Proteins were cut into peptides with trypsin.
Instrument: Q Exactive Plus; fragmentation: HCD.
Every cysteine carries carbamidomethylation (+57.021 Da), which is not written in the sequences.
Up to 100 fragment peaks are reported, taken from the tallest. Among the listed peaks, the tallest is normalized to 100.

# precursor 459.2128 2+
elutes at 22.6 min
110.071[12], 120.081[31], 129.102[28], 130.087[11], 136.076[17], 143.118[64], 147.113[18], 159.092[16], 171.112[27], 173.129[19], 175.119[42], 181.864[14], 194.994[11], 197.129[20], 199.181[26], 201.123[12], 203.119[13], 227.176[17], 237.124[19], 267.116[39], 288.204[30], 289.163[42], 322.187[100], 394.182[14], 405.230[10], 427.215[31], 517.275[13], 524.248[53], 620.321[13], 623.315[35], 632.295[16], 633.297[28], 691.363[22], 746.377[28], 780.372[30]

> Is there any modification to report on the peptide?
Yes, modified as follows: oxidation on M1.

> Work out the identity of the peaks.
- 175.12: y1
- 322.19: y2
- 524.25: y4
- 623.32: y5
- 394.18: b3
- 267.12: a2
- 427.22: prec-CH4SO(2+)
- 120.08: imm F

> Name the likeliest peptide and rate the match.
1. M[+15.9949]FVSDFR: 95%

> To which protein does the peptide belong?
Cell division control protein 45 homolog (CDC45, O75419), residues 1 to 7.